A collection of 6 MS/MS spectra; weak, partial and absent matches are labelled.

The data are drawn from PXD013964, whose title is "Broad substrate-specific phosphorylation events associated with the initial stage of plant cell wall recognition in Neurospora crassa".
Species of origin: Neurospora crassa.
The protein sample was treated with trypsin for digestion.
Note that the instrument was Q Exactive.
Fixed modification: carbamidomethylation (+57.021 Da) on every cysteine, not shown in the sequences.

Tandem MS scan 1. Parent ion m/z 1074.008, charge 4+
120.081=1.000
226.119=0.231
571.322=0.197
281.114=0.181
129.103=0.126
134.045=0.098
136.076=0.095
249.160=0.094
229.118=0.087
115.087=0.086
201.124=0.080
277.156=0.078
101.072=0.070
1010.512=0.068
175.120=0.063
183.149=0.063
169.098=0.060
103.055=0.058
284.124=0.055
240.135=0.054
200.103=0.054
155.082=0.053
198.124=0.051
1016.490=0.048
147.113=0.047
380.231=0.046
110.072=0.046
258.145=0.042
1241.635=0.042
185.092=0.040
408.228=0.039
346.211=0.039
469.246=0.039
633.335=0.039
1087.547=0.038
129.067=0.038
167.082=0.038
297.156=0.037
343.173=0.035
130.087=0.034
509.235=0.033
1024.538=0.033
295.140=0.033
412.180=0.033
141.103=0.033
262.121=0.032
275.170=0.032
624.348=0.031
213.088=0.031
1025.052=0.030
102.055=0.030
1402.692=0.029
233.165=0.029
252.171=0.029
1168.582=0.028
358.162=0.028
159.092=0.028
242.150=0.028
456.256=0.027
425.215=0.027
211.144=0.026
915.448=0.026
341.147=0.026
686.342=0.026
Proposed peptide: LYAPQPDAQMEPQDKPPSSLS[Phospho]YPGVLPHGTPMSAPAPPSR isolated at M+1 (very low, 15%); or LYAPQPDAQMEPQDKPPSSLSY[Phospho]PGVLPHGTPMSAPAPPSR isolated at M+1 (very low, 15%); or LYAPQPDAQMEPQDKPPSS[Phospho]LSYPGVLPHGTPMSAPAPPSR isolated at M+1 (very low, 10%); or LYAPQPDAQMEPQDKPPS[Phospho]SLSYPGVLPHGTPMSAPAPPSR isolated at M+1 (very low, 10%)
These differ only in where the modification sits.
Marked peaks under the best match:
m/z 101.072: imm. Q
m/z 102.055: imm. E
m/z 110.072: imm. H
m/z 136.076: imm. Y
m/z 175.120: y1
m/z 249.160: a2
m/z 277.156: b2
m/z 456.256: y4
m/z 624.348: y6
m/z 1010.512: y10
m/z 1168.582: y12
m/z 1241.635: y25-H3PO4++
m/z 1402.692: y14

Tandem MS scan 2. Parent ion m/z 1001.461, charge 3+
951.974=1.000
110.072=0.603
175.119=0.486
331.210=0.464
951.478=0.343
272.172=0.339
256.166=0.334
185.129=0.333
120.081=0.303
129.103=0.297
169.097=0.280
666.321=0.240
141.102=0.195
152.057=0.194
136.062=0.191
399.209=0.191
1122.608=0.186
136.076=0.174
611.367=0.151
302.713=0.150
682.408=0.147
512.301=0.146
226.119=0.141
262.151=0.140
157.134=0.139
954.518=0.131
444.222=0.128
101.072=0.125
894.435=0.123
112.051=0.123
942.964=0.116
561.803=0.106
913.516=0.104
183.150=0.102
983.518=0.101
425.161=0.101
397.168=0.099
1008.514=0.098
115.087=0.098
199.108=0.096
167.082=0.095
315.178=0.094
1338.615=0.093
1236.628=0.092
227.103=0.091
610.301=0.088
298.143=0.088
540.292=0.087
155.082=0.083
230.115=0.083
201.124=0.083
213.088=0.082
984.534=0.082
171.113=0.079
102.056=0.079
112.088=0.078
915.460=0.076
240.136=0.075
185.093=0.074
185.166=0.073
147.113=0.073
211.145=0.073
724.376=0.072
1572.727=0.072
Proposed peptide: not identified

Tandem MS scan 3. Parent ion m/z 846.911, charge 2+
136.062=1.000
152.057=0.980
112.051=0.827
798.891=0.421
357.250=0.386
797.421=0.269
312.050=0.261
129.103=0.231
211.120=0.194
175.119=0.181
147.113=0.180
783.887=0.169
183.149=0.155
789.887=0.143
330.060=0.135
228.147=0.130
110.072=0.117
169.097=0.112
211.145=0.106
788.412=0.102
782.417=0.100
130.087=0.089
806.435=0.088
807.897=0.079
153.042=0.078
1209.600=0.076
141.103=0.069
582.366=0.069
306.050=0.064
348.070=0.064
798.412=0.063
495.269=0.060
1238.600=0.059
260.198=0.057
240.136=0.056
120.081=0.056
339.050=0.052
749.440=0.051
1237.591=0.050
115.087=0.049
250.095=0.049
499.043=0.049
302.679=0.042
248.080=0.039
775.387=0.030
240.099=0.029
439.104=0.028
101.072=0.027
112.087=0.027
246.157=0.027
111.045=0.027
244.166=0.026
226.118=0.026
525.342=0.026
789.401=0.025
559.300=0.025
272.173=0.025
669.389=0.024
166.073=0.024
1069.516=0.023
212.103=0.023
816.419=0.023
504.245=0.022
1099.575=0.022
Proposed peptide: ARPST[Phospho]ASNSASGPAPLK isolated at M+1 (low, 50%); or ARPS[Phospho]TASNSASGPAPLK isolated at M+1 (very low, 25%); or ARPSTAS[Phospho]NSASGPAPLK isolated at M+1 (very low, 10%); or ARPSTASNS[Phospho]ASGPAPLK isolated at M+1 (very low, 10%)
These differ only in where the modification sits.
Marked peaks under the best match:
m/z 112.087: imm. R-NH3
m/z 129.103: y1-H2O
m/z 130.087: y1-NH3
m/z 147.113: y1
m/z 211.120: b2-NH3
m/z 228.147: b2
m/z 260.198: y2
m/z 357.250: y3
m/z 495.269: b5-H3PO4
m/z 525.342: y5
m/z 582.366: y6
m/z 669.389: y7
m/z 797.421: p-H3PO4++
m/z 1069.516: b12-H3PO4
m/z 1099.575: y12
m/z 1237.591: b14-H3PO4
m/z 1238.600: b14-H3PO4 13C

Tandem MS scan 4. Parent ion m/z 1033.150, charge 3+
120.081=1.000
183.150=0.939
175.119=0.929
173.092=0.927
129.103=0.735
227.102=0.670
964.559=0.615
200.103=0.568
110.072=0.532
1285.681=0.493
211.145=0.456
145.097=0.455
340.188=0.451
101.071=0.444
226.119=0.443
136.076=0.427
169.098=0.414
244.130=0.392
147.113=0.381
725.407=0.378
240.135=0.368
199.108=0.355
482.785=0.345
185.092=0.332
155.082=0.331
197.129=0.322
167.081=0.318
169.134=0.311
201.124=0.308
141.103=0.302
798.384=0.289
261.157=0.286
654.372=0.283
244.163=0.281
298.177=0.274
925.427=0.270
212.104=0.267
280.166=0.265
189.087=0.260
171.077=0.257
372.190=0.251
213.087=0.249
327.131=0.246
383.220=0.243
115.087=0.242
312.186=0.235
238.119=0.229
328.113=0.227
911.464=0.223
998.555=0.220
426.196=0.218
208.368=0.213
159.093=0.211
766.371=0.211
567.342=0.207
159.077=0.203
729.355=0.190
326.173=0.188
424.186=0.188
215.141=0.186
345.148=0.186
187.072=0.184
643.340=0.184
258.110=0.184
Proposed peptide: TAAQFSVSPSTFQSPISS[Phospho]SSFM[Oxidation]ASALAHR isolated at M+1 (very low, 15%); or TAAQFSVSPSTFQSPIS[Phospho]SSSFM[Oxidation]ASALAHR isolated at M+1 (very low, 15%); or TAAQFSVSPSTFQS[Phospho]PISSSSFM[Oxidation]ASALAHR isolated at M+1 (very low, 15%); or TAAQFSVSPSTFQSPISSS[Phospho]SFM[Oxidation]ASALAHR isolated at M+1 (very low, 15%)
These differ only in where the modification sits.
Marked peaks under the best match:
m/z 101.071: imm. Q
m/z 110.072: imm. H
m/z 120.081: imm. F
m/z 145.097: a2
m/z 155.082: b2-H2O
m/z 173.092: b2
m/z 175.119: y1
m/z 226.119: b3-H2O
m/z 244.130: b3
m/z 280.166: int(SPI-H2O)
m/z 298.177: int(SPI)
m/z 372.190: b4
m/z 383.220: y3
m/z 567.342: y5
m/z 654.372: y6
m/z 725.407: y7

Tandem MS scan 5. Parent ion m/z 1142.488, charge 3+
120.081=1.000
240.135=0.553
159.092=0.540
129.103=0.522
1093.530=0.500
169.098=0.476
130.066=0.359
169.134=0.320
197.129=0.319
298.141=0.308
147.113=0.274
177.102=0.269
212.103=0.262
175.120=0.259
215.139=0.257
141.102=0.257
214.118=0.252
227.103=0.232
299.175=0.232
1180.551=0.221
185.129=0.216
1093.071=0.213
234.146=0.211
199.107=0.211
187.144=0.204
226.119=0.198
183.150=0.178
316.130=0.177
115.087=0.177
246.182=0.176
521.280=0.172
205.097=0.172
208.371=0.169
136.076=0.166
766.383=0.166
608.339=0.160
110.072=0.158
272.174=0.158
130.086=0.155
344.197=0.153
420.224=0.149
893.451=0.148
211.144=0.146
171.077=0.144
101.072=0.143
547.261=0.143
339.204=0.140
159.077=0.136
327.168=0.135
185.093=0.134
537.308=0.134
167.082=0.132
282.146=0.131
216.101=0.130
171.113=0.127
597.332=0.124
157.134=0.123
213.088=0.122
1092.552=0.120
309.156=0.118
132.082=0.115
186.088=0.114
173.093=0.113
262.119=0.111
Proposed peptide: GFGTS[Phospho]FNSSRTSFDDGNSLWSPTESSATWSK isolated at M+2 (very low, 35%); or GFGTSFNSSRTSFDDGNS[Phospho]LWSPTESSATWSK isolated at M+2 (very low, 15%); or GFGT[Phospho]SFNSSRTSFDDGNSLWSPTESSATWSK isolated at M+2 (very low, 15%); or GFGTSFNS[Phospho]SRTSFDDGNSLWSPTESSATWSK isolated at M+2 (very low, 10%)
These differ only in where the modification sits.
Marked peaks under the best match:
m/z 120.081: imm. F
m/z 129.103: y1-H2O
m/z 130.086: y1-NH3
m/z 147.113: y1
m/z 159.092: imm. W
m/z 177.102: a2
m/z 205.097: b2
m/z 234.146: y2
m/z 262.119: b3
m/z 420.224: y3
m/z 521.280: y4
m/z 547.261: y10++
m/z 766.383: y7
m/z 1093.530: y10
m/z 1180.551: y11

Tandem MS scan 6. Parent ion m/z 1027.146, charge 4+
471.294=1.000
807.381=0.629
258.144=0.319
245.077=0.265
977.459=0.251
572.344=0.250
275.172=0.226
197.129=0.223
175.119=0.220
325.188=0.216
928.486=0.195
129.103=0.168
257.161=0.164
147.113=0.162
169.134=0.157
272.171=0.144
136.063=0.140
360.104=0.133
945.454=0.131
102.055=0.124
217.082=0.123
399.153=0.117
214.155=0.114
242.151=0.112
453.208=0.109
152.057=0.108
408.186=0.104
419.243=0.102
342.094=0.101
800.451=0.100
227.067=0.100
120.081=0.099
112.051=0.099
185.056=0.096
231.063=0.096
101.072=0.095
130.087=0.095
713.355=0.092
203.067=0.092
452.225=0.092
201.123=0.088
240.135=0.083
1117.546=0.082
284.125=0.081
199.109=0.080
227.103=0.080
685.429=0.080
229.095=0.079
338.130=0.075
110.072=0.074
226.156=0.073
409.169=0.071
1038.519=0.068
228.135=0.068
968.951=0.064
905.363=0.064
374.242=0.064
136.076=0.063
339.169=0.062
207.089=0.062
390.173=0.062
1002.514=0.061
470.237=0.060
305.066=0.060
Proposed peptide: QLNNPGEDEGPIEHFS[Phospho]S[Phospho]DEEDDEDEDDSDLTPVQK isolated at M+1 (fairly high, 90%)
Marked peaks:
m/z 101.072: a1
m/z 102.055: imm. E
m/z 110.072: imm. H
m/z 120.081: imm. F
m/z 129.103: y1-H2O
m/z 130.087: y1-NH3
m/z 147.113: y1
m/z 214.155: a2
m/z 242.151: b2
m/z 257.161: y2-H2O
m/z 258.144: y2-NH3
m/z 275.172: y2
m/z 284.125: int(PGE)
m/z 325.188: int(PVQ)
m/z 339.169: b3-NH3
m/z 342.094: int(EDD-H2O)
m/z 360.104: int(EDD)
m/z 374.242: y3
m/z 399.153: int(PGED)
m/z 452.225: b4-H2O
m/z 453.208: b4-NH3
m/z 470.237: b4
m/z 471.294: y4
m/z 572.344: y5
m/z 685.429: y6
m/z 800.451: y7
m/z 1002.514: y9
m/z 1117.546: y10